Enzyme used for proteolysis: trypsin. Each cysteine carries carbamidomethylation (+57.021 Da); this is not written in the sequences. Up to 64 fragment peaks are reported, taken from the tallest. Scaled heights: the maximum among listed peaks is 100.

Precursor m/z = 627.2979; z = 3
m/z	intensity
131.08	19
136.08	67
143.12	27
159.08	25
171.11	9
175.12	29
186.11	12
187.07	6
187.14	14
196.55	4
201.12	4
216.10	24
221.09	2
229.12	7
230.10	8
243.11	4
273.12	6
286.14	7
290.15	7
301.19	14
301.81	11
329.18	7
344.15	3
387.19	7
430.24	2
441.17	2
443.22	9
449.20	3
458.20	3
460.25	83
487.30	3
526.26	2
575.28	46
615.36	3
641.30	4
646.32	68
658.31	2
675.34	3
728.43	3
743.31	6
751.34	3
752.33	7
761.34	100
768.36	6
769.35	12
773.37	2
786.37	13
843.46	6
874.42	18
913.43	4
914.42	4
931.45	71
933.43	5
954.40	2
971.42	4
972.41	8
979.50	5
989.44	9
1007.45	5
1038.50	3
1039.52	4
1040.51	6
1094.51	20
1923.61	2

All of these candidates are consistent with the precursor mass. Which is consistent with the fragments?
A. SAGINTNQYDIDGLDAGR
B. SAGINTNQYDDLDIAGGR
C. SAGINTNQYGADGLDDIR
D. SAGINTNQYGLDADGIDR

The answer is D.

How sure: high
Marked peaks: 136.08 = immonium Y; 143.12 = internal GI-28; 159.08 = b2; 171.11 = internal GI; 175.12 = y1; 187.07 = internal DA; 201.12 = internal LD-28; 216.10 = b3; 221.09 = internal YG; 229.12 = internal LD; 243.11 = internal NQ; 273.12 = y2-17; 286.14 = internal GLD; 290.15 = y2; 301.19 = a4; 329.18 = b4; 344.15 = internal TNQ; 443.22 = b5; 449.20 = internal YGLD; 458.20 = internal NTNQ; 460.25 = y4; 526.26 = b6-18; 575.28 = y5; 646.32 = y6; 658.31 = b7; 761.34 = y7; 768.36 = b8-18; 769.35 = b8-17; 786.37 = b8; 874.42 = y8; 913.43 = y9-18; 914.42 = y9-17; 931.45 = y9; 989.44 = b10-17; 1094.51 = y10